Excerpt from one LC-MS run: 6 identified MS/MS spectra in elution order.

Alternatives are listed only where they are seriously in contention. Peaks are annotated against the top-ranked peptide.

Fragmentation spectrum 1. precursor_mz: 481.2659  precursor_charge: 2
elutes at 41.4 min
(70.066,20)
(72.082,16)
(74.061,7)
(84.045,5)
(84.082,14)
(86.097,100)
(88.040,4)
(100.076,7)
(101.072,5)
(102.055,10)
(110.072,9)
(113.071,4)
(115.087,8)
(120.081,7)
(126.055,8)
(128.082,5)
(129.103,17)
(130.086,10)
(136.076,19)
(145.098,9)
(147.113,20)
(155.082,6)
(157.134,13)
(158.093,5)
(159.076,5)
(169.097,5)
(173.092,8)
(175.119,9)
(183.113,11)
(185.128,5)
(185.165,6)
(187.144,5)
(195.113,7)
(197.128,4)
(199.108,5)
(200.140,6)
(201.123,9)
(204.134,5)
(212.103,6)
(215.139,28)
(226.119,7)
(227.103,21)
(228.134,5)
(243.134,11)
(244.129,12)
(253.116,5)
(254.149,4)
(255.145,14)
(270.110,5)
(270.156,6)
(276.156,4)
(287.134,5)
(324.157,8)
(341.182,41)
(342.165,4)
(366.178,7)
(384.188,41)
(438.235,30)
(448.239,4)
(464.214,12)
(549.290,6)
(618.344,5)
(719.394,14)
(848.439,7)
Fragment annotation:
mz,ion
147.113,y1 +K
276.156,y2 +E
448.239,y4 +TA
549.290,y5 +T
719.394,y7 +GL
848.439,y8 +E
243.134,b2 +IE
129.103,y1-H2O
130.086,y1-NH3
215.139,a2
74.061,T immonium
84.045,E-H2O immonium
84.082,K-NH3 immonium
86.097,L/I immonium
102.055,E immonium
Candidate: IEGLTTAEK [firm]
Matched intensity: 35%; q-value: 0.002

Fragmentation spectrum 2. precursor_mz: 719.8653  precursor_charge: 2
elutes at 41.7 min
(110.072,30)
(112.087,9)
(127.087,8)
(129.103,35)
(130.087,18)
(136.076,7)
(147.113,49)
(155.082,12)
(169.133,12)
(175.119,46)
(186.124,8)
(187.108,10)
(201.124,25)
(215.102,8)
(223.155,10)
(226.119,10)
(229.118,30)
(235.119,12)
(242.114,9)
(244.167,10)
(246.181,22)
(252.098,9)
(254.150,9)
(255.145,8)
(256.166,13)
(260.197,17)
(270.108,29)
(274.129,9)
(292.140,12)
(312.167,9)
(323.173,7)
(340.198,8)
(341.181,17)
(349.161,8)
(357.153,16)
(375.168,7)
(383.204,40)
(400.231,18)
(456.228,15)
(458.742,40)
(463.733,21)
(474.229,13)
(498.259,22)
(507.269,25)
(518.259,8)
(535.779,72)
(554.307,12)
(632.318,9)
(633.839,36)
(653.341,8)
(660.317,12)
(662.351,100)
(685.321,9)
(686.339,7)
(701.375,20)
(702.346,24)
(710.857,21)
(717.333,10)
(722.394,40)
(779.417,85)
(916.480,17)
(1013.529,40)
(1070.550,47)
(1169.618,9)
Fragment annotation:
mz,ion
175.119,y1 +R
400.231,y4 +AGP
554.307,y6 +GP
722.394,y8 +PA
779.417,y9 +G
916.480,y10 +H
458.742,y10²⁺
1013.529,y11 +P
507.269,y11²⁺
1070.550,y12 +G
535.779,y12²⁺
1169.618,y13 +V
633.839,y14²⁺ +P
662.351,y15²⁺ +G
270.108,b3 +DGP
660.317,b7
717.333,b8 +G
255.145,y2-NH3
312.167,y3-NH3
383.204,y4-NH3
252.098,b3-H2O
242.114,a3
632.318,a7
710.857,precursor-H2O²⁺
127.087,int(GP-CO)
155.082,int(GP)
226.119,int(GPA)
235.119,int(PH)
254.150,int(GPV)
292.140,int(GPH)
323.173,int(PAGP)
349.161,int(GPHG)
110.072,H immonium
112.087,R-NH3 immonium
Candidate: DGPVGPHGPAGPAGPR [firm]
Matched intensity: 64%; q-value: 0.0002

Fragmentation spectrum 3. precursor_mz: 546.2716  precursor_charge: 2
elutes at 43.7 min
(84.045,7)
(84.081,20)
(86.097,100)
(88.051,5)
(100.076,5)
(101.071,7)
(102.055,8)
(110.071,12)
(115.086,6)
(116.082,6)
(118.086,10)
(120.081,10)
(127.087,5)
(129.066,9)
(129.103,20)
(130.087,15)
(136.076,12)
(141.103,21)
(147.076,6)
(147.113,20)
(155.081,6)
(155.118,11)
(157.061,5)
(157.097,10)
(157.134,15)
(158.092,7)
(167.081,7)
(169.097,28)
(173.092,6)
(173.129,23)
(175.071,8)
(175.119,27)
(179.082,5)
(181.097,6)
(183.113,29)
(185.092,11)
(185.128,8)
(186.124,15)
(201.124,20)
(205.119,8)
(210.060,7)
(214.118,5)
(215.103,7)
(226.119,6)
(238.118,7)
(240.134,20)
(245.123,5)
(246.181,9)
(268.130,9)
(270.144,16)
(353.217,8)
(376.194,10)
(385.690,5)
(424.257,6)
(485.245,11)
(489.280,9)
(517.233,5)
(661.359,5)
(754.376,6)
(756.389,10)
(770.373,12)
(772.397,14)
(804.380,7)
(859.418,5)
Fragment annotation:
mz,ion
175.119,y1 +R
376.194,y3 +SN
489.280,y4 +I
804.380,y7 +AED
201.124,b2 +SL
158.092,y1-NH3
183.113,b2-H2O
270.144,b3-H2O
173.129,a2
84.045,E-H2O immonium
86.097,L/I immonium
102.055,E immonium
Candidate: SLSAEDISNR [firm]
Matched intensity: 34%; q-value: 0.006

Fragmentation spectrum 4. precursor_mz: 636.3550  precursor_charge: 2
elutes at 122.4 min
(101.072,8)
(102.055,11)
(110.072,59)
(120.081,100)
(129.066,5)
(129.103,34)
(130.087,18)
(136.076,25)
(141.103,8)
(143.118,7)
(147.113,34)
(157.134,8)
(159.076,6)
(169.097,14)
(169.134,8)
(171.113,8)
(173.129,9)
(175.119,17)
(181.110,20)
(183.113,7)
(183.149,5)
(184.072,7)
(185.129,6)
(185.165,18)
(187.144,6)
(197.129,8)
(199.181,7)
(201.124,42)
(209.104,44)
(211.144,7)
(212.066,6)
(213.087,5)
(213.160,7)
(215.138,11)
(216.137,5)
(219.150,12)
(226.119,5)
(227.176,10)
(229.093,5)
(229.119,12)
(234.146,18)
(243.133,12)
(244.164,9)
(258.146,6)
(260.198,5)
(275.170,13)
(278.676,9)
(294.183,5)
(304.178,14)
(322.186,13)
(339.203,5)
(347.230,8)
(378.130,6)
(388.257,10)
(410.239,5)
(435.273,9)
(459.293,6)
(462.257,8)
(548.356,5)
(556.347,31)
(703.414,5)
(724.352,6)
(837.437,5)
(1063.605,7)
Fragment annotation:
mz,ion
147.113,y1 +K
234.146,y2 +S
347.230,y3 +L
462.257,y4 +D
724.352,y6 +FD
837.437,y7 +I
1063.605,y9 +LI
209.104,b2 +HA
322.186,b3 +L
435.273,b4 +I
548.356,b5 +I
129.103,y1-H2O
130.087,y1-NH3
216.137,y2-H2O
304.178,b3-H2O
181.110,a2
157.134,int(AL-CO)
173.129,int(LS-CO)
183.113,int(LS-H2O)
185.129,int(AL)
199.181,int(LI-CO)
201.124,int(LS)
227.176,int(LI)
229.119,int(DL)
378.130,int(FDD)
110.072,H immonium
120.081,F immonium
Candidate: HALIIFDDLSK [firm]
Matched intensity: 60%; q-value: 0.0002

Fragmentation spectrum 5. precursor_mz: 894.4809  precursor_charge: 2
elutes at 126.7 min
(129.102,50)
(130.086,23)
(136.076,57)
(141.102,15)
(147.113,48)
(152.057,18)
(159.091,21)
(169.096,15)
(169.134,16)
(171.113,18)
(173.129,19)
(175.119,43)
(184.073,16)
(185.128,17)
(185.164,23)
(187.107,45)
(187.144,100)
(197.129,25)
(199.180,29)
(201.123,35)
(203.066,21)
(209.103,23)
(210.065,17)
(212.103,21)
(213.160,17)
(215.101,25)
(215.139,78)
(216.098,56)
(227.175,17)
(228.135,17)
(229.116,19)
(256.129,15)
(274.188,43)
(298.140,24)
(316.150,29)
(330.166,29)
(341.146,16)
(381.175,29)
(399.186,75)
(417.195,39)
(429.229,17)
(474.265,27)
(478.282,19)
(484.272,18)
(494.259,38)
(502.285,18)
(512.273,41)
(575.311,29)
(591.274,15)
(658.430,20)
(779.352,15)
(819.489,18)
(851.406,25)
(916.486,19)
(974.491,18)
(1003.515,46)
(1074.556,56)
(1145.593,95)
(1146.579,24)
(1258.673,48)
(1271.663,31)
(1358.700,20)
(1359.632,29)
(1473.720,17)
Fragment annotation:
mz,ion
147.113,y1 +K
474.265,y4 +NNV
575.311,y5 +T
916.486,y8 +NNL
1003.515,y9 +S
1074.556,y10 +A
1145.593,y11 +A
1258.673,y12 +I
215.139,b2 +TI
330.166,b3 +D
417.195,b4 +S
129.102,y1-H2O
130.086,y1-NH3
197.129,b2-H2O
399.186,b4-H2O
512.273,b5-H2O
187.144,a2
298.140,int(IDS-H2O)
316.150,int(IDS)
Candidate: TIDSLIAASNNLTNNVK [firm]
Matched intensity: 45%; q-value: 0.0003

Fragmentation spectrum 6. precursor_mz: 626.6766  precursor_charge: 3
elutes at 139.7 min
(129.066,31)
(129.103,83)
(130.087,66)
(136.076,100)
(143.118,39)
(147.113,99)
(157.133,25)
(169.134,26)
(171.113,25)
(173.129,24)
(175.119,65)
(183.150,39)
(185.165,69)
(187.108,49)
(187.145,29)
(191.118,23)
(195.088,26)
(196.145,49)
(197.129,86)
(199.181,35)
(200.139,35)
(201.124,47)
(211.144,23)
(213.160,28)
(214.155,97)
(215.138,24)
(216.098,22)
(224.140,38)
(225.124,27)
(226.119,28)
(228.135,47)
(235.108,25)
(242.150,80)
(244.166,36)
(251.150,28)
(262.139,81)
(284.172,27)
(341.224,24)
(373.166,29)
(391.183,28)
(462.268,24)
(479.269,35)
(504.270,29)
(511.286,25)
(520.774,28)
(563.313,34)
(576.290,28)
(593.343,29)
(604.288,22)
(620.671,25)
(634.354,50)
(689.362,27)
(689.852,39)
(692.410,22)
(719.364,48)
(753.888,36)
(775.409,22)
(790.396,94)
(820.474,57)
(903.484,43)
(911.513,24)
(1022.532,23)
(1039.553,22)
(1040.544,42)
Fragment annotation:
mz,ion
147.113,y1 +K
262.139,y2 +D
391.183,y3 +E
504.270,y4 +L
719.364,y6 +SQ
790.396,y7 +A
903.484,y8 +I
1040.544,y9 +H
520.774,y9²⁺
242.150,b2 +QL
129.103,y1-H2O
130.087,y1-NH3
373.166,y3-H2O
1022.532,y9-H2O
576.290,y10-NH3²⁺
689.362,y12-H2O²⁺
689.852,y12-NH3²⁺
753.888,y13-NH3²⁺
224.140,b2-H2O
225.124,b2-NH3
593.343,b5-H2O
692.410,b6-H2O
820.474,b7-H2O
479.269,b8-H2O²⁺
214.155,a2
620.671,precursor-H2O³⁺
200.139,int(QV-CO)
216.098,int(SQ)
228.135,int(QV)
251.150,int(HI)
Candidate: QLLQQVQHIASQLEDK [firm]
Matched intensity: 53%; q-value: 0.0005

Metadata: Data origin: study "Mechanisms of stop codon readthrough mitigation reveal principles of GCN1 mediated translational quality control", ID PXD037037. Species in the dataset: Caenorhabditis elegans and Homo sapiens. Proteolysis: trypsin. Instrument: Q Exactive HF; fragmentation: HCD.